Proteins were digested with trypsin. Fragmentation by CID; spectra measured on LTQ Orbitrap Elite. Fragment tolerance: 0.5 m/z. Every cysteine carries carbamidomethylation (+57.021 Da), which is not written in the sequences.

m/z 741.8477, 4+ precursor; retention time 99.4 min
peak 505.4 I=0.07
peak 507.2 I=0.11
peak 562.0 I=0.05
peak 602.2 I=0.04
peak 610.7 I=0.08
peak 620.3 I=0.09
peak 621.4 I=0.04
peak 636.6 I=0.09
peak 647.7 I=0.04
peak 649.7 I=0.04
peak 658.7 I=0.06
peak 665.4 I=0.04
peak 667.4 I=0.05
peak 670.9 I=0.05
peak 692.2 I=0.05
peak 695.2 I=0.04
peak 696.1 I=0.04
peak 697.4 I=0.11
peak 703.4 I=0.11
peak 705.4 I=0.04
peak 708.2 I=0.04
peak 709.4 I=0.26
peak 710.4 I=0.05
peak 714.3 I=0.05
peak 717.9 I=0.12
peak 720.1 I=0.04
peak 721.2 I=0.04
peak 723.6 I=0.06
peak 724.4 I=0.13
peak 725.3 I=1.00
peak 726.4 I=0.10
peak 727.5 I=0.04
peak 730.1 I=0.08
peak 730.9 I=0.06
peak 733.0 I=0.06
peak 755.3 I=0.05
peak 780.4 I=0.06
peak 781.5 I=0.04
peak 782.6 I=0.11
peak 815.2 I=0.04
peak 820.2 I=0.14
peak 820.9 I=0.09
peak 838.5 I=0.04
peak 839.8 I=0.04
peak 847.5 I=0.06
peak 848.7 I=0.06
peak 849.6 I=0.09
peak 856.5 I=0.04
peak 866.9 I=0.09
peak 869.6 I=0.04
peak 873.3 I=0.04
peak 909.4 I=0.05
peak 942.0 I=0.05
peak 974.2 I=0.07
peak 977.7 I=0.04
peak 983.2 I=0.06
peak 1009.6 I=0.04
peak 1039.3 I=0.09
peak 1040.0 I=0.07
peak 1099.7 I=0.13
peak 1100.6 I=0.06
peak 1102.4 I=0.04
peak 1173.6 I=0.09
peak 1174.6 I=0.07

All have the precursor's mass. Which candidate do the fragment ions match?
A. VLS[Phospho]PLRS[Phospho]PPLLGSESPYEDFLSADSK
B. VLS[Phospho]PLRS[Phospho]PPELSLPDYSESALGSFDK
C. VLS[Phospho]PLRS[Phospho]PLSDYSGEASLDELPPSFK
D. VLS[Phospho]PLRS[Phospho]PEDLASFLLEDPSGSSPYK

Candidate A, VLS[Phospho]PLRS[Phospho]PPLLGSESPYEDFLSADSK. The matched b and y ions number 12 for A, 4 for B, 6 for C and 4 for D.

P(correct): 85%
Runners-up: VLS[Phospho]PLRSPPLLGSES[Phospho]PYEDFLSADSK (confidence 5%); VLSPLRS[Phospho]PPLLGSES[Phospho]PYEDFLSADSK (confidence 5%)
Marked peaks, taking the likeliest candidate: [(505.4, "b9-H3PO4++"), (507.2, "y5+"), (562.0, "b10-H3PO4++"), (620.3, "y6+"), (621.4, "y6+ 13C"), (636.6, "y11++"), (1099.7, "b19++")]